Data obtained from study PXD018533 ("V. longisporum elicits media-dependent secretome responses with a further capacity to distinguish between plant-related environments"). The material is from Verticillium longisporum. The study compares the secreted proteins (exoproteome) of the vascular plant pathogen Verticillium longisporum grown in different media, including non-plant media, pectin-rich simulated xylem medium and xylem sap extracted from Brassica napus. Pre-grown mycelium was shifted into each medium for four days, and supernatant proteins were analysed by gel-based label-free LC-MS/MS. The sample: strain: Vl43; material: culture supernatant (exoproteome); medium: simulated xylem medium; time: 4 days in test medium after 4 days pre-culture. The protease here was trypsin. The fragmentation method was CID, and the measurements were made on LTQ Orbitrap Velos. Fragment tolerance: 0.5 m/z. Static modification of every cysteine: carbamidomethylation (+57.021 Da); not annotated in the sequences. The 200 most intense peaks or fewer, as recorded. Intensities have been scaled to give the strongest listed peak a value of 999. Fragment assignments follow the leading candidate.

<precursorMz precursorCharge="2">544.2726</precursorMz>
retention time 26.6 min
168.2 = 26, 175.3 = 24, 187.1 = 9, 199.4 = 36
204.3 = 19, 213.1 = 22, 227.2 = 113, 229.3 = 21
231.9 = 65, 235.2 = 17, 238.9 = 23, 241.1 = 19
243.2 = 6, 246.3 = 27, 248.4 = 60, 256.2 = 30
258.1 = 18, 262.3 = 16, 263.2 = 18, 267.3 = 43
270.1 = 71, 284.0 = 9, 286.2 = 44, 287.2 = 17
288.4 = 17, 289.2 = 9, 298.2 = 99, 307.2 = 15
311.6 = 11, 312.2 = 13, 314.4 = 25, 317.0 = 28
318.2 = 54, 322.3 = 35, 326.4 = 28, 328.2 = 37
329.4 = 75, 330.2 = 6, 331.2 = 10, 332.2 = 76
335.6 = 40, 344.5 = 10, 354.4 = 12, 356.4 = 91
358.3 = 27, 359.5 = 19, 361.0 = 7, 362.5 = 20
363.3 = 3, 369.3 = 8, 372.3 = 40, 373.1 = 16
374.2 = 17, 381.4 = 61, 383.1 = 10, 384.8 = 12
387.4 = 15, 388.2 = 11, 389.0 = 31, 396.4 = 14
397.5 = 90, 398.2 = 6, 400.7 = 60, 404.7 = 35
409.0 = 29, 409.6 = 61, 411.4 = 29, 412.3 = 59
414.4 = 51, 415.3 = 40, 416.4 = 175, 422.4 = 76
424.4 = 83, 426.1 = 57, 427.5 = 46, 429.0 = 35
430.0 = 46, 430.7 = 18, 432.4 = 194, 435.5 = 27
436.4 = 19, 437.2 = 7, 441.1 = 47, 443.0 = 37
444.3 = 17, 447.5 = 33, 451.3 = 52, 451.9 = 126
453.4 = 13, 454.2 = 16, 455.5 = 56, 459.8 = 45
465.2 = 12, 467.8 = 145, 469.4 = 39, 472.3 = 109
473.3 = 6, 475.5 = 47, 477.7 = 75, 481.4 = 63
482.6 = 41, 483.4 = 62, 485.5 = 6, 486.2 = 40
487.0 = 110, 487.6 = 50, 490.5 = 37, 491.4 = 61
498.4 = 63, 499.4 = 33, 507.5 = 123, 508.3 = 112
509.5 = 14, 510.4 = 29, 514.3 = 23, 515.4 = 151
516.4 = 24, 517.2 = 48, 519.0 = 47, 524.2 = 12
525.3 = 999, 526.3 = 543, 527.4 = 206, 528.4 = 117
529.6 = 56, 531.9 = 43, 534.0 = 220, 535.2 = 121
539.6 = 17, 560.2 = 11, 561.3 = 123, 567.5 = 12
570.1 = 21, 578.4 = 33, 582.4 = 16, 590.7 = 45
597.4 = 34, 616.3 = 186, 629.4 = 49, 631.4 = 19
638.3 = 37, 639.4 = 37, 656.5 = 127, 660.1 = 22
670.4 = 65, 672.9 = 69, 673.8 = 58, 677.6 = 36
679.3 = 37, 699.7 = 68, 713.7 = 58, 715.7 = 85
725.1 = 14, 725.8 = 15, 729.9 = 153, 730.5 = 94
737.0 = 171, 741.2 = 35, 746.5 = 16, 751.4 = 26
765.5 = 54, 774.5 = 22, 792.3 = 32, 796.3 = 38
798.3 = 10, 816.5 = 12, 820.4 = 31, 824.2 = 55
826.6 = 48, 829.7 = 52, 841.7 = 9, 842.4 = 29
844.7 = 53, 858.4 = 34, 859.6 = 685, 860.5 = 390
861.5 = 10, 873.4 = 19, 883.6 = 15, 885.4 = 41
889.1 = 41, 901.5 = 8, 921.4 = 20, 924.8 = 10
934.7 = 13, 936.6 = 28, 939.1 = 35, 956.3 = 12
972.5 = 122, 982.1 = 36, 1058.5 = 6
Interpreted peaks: y1 175.3, y2 246.3, y4 432.4, y6 616.3, b3 286.2, b5 472.3, b7 656.5, b6-H2O 525.3, a6 515.4, b5 iso1 473.3
Top hit: ADVGEALGEAR
Confidence: 98%
Mods: none
Molecular formula: C44H74N14O18
Mass error: +0.1 ppm